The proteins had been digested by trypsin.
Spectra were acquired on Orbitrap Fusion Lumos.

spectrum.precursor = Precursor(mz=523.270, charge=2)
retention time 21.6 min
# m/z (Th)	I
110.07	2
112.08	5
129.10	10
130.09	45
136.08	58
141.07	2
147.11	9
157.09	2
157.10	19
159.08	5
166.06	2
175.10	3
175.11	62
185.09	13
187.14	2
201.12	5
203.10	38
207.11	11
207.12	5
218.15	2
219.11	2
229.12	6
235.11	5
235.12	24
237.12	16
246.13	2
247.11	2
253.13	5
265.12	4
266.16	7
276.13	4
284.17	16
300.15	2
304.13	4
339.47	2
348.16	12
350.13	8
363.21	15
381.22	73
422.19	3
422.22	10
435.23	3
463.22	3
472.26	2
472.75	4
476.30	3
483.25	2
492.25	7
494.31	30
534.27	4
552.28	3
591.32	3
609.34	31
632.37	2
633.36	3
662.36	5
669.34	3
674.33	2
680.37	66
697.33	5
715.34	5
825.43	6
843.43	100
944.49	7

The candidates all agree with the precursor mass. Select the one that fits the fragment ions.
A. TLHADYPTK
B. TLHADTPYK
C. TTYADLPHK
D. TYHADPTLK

Answer: C, TTYADLPHK.

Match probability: 99%
Marked peaks:
110.07 → imm(H)
129.10 → y1-18
130.09 → y1-17
136.08 → imm(Y)
147.11 → y1
175.11 → a2
185.09 → b2-18
201.12 → int DL-28
203.10 → b2
207.11 → int YA-28
207.12 → int PH-28
229.12 → int DL
235.11 → int YA
235.12 → int PH
237.12 → int TY-28
247.11 → int TY-18
265.12 → int TY
266.16 → y2-18
284.17 → y2
300.15 → int ADL
348.16 → b3-18
350.13 → int YAD
363.21 → y3-18
381.22 → y3
422.22 → y7^2+
472.75 → y8^2+
476.30 → y4-18
494.31 → y4
591.32 → y5-18
609.34 → y5
662.36 → y6-18
680.37 → y6
825.43 → y7-18
843.43 → y7
944.49 → y8